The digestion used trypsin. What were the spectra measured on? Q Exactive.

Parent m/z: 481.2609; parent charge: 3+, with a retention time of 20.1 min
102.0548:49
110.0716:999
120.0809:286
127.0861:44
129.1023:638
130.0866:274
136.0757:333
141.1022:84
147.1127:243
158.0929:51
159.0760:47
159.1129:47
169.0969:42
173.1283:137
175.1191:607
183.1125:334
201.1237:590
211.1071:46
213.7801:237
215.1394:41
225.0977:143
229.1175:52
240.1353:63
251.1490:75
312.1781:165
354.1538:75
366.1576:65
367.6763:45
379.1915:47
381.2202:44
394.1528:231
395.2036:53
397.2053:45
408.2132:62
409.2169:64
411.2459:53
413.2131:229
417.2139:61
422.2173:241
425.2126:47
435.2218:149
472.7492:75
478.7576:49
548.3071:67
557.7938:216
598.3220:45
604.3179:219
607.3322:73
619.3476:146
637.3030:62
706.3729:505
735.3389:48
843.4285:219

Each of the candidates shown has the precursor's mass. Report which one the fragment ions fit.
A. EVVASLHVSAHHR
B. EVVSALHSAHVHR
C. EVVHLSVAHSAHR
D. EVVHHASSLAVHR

B, that is, EVVSALHSAHVHR. b and y ions that find a matching peak: 9 for A, 12 for B, 5 for C and 6 for D.

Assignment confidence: 99%
Peak labels:
110.0716,imm H
175.1191,y1+
201.1237,a2+
706.3729,y6+
422.2173,y7++
413.2131,y7-H2O++
843.4285,y7+
557.7938,y10++
312.1781,y2+
619.3476,y5+
225.0977,HS internal
251.1490,LH internal
607.3322,y11++
548.3071,y4+
409.2169,SALH internal
411.2459,y3+
395.2036,SAHV internal
229.1175,b2+
158.0929,y1-NH3+
102.0548,a1+
478.7576,y8++
159.0760,SA internal
211.1071,b2-H2O+
598.3220,y11-H2O++
397.2053,b4-H2O+